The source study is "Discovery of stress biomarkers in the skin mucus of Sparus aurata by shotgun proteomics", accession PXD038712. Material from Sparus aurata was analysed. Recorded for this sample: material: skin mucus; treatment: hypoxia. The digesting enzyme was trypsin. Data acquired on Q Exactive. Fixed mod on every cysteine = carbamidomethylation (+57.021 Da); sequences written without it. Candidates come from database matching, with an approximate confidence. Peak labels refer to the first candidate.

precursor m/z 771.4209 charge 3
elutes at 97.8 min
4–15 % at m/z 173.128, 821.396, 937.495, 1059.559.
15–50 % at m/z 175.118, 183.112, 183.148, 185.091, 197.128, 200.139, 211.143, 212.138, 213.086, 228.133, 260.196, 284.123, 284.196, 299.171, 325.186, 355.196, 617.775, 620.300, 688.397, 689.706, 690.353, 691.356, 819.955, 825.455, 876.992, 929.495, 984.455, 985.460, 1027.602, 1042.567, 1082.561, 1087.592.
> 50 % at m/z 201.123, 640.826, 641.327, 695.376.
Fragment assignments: 201.123 is a2, 695.376 is y18³⁺, 690.353 is b6, 688.397 is y6, 1042.567 is y18²⁺, 825.455 is y7, 1082.561 is y9, 260.196 is y2, 325.186 is internal-PIN, 937.495 is y16²⁺
Match: DIPINHSLQLVQEHSVQNLK
Match confidence: very likely, 90%
Mods: none
Theoretical neutral mass: 2311.2284 Da
Backbone bonds with an ion: 7 of 19
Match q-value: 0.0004
Residues the ladder does not order: D1-I2, P3-I4, N5-H6, S7-V11, Q12-E13, S15-N18, L19-K20